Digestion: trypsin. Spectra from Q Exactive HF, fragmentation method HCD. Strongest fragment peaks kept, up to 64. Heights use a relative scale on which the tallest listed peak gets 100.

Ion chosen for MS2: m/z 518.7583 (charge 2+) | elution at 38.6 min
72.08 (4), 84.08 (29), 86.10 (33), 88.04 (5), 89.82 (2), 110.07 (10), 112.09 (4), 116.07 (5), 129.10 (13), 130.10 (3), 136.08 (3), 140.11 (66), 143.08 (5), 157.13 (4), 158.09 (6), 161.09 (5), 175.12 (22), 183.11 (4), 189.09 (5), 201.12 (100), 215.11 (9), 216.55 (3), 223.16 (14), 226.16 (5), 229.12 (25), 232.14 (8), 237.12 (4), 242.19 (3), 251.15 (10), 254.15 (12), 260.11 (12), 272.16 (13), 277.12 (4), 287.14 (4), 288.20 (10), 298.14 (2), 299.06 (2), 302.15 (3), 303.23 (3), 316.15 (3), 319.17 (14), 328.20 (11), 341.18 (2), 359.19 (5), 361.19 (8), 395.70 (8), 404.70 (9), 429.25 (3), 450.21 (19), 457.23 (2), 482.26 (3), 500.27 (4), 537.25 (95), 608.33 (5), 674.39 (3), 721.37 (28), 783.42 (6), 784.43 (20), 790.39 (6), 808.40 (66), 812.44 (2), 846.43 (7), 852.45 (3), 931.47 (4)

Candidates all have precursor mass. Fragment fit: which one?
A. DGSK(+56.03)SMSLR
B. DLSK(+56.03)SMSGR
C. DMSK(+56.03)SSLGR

Answer B: DLSK(+56.03)SMSGR. The matched b and y ions number 2 for A, 12 for B and 2 for C.

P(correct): 90%
Annotated peaks:
ion	m/z
immonium L/I	86.10
a_1	88.04
immonium R-17	112.09
y_1-17	158.09
y_1	175.12
a_2	201.12
y_2-17	215.11
b_2	229.12
y_2	232.14
SK(+56.03)-18 internal	254.15
SK(+56.03) internal	272.16
b_3-18	298.14
y_3-17	302.15
b_3	316.15
y_3	319.17
SK(+56.03)S-18 internal	341.18
SK(+56.03)S internal	359.19
y_6^2+	361.19
y_7-18^2+	395.70
y_7^2+	404.70
y_4	450.21
b_4-18	482.26
b_4	500.27
y_5	537.25
y_6	721.37
y_7-18	790.39
y_7	808.40